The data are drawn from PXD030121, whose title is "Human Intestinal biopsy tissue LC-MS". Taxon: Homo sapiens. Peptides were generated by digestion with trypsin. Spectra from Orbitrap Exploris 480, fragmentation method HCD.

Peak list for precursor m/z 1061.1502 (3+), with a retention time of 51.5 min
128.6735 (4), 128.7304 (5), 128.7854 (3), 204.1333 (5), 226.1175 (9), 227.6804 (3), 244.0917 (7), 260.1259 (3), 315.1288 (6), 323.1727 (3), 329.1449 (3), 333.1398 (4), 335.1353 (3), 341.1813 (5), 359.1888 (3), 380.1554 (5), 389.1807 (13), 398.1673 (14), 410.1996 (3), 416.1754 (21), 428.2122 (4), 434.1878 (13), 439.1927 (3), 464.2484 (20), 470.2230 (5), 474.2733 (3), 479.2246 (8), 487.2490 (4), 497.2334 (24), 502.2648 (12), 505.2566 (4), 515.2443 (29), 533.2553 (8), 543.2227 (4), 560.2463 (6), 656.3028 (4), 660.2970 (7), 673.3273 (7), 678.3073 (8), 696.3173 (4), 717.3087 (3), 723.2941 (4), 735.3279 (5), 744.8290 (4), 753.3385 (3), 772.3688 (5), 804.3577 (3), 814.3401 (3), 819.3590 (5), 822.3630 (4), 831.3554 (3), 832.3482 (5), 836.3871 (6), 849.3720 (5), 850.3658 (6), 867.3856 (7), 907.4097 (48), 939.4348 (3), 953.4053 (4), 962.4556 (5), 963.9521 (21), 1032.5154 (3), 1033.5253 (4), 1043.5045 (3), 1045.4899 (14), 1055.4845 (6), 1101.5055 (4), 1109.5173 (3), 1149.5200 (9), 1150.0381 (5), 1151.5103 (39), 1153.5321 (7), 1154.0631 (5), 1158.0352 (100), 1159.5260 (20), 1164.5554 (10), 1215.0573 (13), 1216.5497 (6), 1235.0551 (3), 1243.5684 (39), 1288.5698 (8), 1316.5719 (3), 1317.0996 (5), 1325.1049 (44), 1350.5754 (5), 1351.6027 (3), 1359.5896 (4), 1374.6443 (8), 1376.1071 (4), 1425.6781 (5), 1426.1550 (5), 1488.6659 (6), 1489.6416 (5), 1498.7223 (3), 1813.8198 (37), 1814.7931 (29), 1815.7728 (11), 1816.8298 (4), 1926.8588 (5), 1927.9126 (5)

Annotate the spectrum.
ion	m/z
y2 +GK	204.1333
y4 +PY	464.2484
y9	953.4053
y11 +PT	1151.5103
y12 +H	1288.5698
y14 +EA	1488.6659
y14 2+	744.8290
y17 +PLD	1813.8198
y17 2+	907.4097
y18 2+ +L	963.9521
y19 2+ +Y	1045.4899
y20 2+ +Q	1109.5173
y21 2+ +P	1158.0352
y22 2+ +N	1215.0573
y23 2+ +G	1243.5684
y24 2+ +Y	1325.1049
y25 2+ +V	1374.6443
b4	333.1398
b5 +T	434.1878
b6 +V	533.2553
b7 +Y	696.3173
b8 +G	753.3385
b9 +N	867.3856
y21-NH3 2+	1149.5200
y23-NH3 2+	1235.0551
y24-NH3 2+	1316.5719
b3-H2O	244.0917
b4-H2O	315.1288
b5-H2O	416.1754
b6-H2O	515.2443
b7-H2O	678.3073
b8-H2O	735.3279
b9-H2O	849.3720
b9-NH3	850.3658
b13-NH3	1351.6027
a6	505.2566
precursor-NH3 3+	1055.4845
int PQ	226.1175
int YGN	335.1353
int SATV	359.1888
int PQY	389.1807
int PQYL	502.2648

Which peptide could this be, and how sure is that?
SSSATVYGNPQYLPLDEAHPTGGC[Carbamidomethyl]TNPYGK (99%)